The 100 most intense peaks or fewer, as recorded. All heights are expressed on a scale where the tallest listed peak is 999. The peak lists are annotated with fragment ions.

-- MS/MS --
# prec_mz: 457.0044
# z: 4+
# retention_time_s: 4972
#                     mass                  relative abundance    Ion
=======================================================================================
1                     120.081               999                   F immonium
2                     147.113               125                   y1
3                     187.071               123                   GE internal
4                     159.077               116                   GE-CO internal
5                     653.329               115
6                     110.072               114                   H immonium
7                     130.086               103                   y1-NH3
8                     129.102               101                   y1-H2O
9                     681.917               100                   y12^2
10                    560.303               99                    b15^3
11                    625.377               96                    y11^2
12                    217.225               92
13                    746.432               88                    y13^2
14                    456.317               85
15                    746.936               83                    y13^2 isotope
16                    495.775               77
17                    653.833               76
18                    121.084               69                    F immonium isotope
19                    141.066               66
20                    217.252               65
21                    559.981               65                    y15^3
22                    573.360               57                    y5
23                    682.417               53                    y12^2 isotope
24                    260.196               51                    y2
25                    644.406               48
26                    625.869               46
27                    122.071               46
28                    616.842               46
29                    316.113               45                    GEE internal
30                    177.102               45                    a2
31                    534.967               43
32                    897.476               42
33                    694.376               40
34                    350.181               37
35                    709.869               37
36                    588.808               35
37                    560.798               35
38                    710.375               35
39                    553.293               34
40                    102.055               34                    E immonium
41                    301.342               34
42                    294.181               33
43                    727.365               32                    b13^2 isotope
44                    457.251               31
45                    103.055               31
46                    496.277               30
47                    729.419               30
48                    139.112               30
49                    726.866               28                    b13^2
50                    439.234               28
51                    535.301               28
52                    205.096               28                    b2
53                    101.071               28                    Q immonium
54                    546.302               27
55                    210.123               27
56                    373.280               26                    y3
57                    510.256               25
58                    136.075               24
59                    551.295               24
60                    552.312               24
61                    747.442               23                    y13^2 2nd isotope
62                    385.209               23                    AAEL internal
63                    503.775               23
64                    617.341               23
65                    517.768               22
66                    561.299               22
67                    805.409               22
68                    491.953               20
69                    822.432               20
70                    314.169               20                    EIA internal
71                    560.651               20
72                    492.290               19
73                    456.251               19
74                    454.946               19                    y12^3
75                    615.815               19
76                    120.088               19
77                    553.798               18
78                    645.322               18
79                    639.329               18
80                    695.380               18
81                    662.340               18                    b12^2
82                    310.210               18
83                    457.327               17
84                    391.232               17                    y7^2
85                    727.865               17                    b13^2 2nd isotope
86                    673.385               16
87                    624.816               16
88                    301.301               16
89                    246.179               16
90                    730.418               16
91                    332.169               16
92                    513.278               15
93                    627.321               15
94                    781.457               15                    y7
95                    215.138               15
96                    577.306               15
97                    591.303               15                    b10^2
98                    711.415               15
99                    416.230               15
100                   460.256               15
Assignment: FGEEIARLQHAAELIK, 99%
PTMs: none; Chemical formula: C82H133N23O24; Theoretical neutral mass: 1823.9894 Da; Intensity explained: 58%; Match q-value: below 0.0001; Protein: Programmed cell death 6-interacting protein (Pdcd6ip, Q9WU78); Taxon: Mus musculus; Observed mass: 1823.988 Da; Order taken from the database: A6-Q9

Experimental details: Taxon: Mus musculus. Experimental condition: strain: C57BL/10J; extract: SDS lysate, MED FASP LysC and trypsin digest. Digest: trypsin. Fragmentation: HCD; instrument: Q Exactive HF.